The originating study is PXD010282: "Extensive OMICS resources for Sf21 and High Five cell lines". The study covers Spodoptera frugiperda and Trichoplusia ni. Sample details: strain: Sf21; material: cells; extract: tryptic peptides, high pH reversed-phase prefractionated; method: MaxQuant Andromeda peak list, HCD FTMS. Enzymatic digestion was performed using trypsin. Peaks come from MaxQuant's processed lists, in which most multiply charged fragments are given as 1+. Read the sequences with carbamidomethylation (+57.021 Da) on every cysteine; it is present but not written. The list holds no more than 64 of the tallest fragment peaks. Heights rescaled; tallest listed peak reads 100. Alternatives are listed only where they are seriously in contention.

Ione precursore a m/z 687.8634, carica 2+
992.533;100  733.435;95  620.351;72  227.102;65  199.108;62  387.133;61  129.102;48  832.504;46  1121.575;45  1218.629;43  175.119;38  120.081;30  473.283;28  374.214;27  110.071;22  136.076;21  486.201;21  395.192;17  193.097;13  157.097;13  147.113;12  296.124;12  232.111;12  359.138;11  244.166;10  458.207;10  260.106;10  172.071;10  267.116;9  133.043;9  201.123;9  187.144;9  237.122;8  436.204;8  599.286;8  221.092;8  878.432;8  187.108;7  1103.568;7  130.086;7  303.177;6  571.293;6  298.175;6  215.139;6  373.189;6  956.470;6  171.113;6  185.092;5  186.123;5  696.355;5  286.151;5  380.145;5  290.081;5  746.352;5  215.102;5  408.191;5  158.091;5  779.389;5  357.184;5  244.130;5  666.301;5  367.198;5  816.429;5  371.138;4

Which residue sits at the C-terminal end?
Arginine [R].

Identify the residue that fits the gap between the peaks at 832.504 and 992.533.
The gap amounts to 160.029; the matching residue is cysteine (C) with carbamidomethylation at residue mass 160.031.

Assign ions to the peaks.
  175.119 y(1) +R
  303.177 y(2) +Q
  374.214 y(3) +A
  473.283 y(4) +V
  620.351 y(5) +F
  733.435 y(6) +L
  832.504 y(7) +V
  992.533 y(8) +C
  1121.575 y(9) +E
  1218.629 y(10) +P
  157.097 b(2) +GV
  158.091 y(1)-NH3
  286.151 y(2)-NH3
  357.184 y(3)-NH3
  1103.568 y(9)-H2O
  129.102 a(2)
  171.113 internal VA
  199.108 internal PE-CO
  227.102 internal PE
  232.111 internal CV-CO
  260.106 internal CV
  290.081 internal EC
  373.189 internal CVL
  387.133 internal PEC
  486.201 internal VPEC
  599.286 internal PECVL
  746.352 internal PECVLF
  120.081 Imm-F
  133.043 Imm-C(cam)

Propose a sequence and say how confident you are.
1. GVPECVLFVAQR: 0.99